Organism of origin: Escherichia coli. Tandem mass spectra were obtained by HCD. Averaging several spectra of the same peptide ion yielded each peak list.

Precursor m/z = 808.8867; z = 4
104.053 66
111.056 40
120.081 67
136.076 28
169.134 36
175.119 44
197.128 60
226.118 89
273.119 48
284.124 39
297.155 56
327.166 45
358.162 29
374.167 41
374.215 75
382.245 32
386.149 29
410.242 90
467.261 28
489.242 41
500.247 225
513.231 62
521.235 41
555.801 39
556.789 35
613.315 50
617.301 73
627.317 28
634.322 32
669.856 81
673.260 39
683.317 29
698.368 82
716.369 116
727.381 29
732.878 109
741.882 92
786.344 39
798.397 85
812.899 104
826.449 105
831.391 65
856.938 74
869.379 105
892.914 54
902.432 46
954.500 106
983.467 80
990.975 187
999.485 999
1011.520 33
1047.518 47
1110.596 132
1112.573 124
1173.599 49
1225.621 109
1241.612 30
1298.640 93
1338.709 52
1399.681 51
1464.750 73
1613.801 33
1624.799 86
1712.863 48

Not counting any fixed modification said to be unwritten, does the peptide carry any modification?
Yes, report oxidation on M5 and carbamidomethylation on C15.

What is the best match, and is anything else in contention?
DLGSM(+15.99)VFTSGQIPVC(+57.02)PQTGEIPADVQDQAR (confidence 0.99)

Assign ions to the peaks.
175.12 y1; 374.22 y3; 489.24 y4; 617.30 y5; 716.37 y6; 831.39 y7; 902.43 y8; 999.49 y9; 500.25 y9(2+); 1112.57 y10; 556.79 y10(2+); 1241.61 y11; 1298.64 y12; 1399.68 y13; 1624.80 y15; 812.90 y15(2+); 892.91 y16(2+); 990.98 y18(2+); 1047.52 y19(2+); 169.13 PV-CO internal; 197.13 PV internal; 226.12 PQ internal; 273.12 SGQ internal; 284.12 PAD internal; 327.17 PQT internal; 374.17 TSGQ internal; 386.15 C(+57.02)PQ internal; 513.23 PQTGE internal; 683.32 PVC(+57.02)PQT internal; 104.05 immonium M; 120.08 immonium F

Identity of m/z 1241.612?
The ion observed at m/z 1241.612 is y11. It represents the last 11 residues (EIPADVQDQAR), charge 1+.

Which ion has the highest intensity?
The peak at m/z 999.485 is assigned to y9, which represents the last 9 residues (PADVQDQAR), charge 1+.

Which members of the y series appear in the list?
y1, y3, y4, y5, y6, y7, y8, y9, y10, y11, y12, y13, y15, y16, y18 and y19.